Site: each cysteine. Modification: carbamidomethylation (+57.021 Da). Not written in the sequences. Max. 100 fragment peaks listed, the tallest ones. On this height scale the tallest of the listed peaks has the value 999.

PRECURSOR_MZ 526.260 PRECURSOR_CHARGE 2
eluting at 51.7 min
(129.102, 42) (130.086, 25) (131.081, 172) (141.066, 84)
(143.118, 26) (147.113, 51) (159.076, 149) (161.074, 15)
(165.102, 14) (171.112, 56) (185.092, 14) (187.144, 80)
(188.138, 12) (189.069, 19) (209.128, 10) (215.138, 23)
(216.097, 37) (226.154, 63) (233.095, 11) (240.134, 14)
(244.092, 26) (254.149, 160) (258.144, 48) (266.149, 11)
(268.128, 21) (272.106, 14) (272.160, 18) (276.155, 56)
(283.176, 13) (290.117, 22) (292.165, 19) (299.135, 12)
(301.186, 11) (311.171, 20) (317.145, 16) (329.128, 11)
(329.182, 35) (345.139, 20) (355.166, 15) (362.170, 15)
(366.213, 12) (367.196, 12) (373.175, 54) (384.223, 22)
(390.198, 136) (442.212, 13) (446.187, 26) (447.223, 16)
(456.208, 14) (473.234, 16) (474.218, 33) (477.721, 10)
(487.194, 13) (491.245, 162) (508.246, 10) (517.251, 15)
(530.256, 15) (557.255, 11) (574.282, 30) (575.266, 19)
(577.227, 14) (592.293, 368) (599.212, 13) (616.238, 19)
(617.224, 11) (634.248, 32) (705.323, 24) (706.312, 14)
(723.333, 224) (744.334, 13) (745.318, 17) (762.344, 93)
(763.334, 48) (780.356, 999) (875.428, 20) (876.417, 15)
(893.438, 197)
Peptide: GTLGMTTNEK (99%)
Formula: C42H74N12O17S; Backbone bonds with an ion: 8 of 9
Fragment annotation:
147.113	y1
276.155	y2
390.198	y3
491.245	y4
592.293	y5
723.333	y6
362.170	y6^2+
780.356	y7
893.438	y8
447.223	y8^2+
159.076	b2
272.160	b3
329.182	b4
129.102	y1-H2O
130.086	y1-NH3
258.144	y2-H2O
373.175	y3-NH3
473.234	y4-H2O
474.218	y4-NH3
574.282	y5-H2O
575.266	y5-NH3
705.323	y6-H2O
706.312	y6-NH3
762.344	y7-H2O
763.334	y7-NH3
875.428	y8-H2O
876.417	y8-NH3
141.066	b2-H2O
254.149	b3-H2O
311.171	b4-H2O
442.212	b5-H2O
131.081	a2
301.186	a4
517.251	p-H2O^2+
143.118	internal LG-CO
161.074	internal GM-CO
171.112	internal LG
187.144	internal TL-CO
189.069	internal GM
215.138	internal TL
216.097	internal TN
233.095	internal MT
244.092	internal NE
272.106	internal GMT-H2O
290.117	internal GMT
299.135	internal TTN-H2O
317.145	internal TTN
345.139	internal TNE
446.187	internal TTNE

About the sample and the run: Digestion was done with trypsin. The instrument was Orbitrap Exploris 480, and the fragmentation method was HCD.